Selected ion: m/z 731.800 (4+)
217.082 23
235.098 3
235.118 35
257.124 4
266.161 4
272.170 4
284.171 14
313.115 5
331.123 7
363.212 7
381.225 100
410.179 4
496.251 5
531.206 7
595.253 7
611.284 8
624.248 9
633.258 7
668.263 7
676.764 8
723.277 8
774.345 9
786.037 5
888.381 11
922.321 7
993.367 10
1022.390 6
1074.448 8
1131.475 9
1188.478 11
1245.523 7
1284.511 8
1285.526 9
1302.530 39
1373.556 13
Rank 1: TDNAGDQHGGGGGGGGGAGAAGGGGGENYDDPHK, 90%
Modifications: none | Molecular formula: C114H166N42O50 | Monoisotopic mass: 2923.1738 Da | Backbone bonds with an ion: 15 of 33 | Protein match: Galectin-4 (JEQ12_005276, A0A836CVS0) | Position in protein: 63-96 | Species: Ovis aries | Residues whose order the peaks leave open: T1-D2, A4-G17, A18-A20, G26-E27, H33-K34
Interpreted peaks:
217.082,b2
235.118,internal-PH
257.124,internal-GAGA
266.161,y2-H2O
284.171,y2
313.115,b3-H2O
331.123,b3
363.212,y3-H2O
381.225,y3
496.251,y4
611.284,y5
668.263,b17-NH3++
676.764,b17++
774.345,y6
888.381,y7
993.367,b11-NH3
1074.448,y9
1131.475,y10
1188.478,y11
1245.523,y12
1284.511,y13-H2O
1285.526,y13-NH3
1302.530,y13
1373.556,y14

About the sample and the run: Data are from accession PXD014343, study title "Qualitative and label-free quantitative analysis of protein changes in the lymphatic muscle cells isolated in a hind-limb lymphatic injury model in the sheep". The origin of the sample is Ovis aries. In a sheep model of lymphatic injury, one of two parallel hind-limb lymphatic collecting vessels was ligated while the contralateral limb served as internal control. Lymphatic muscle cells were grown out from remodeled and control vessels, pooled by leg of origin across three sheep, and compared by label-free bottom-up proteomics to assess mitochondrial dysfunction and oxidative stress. Sample conditions: material: primary lymphatic muscle cells (cultured); medium: DMEM high glucose with 10% fetal bovine serum; pooling: cells pooled from three sheep by leg of origin. The protein sample was treated with trypsin for digestion. The mass spectrometer used for acquisition was Q Exactive.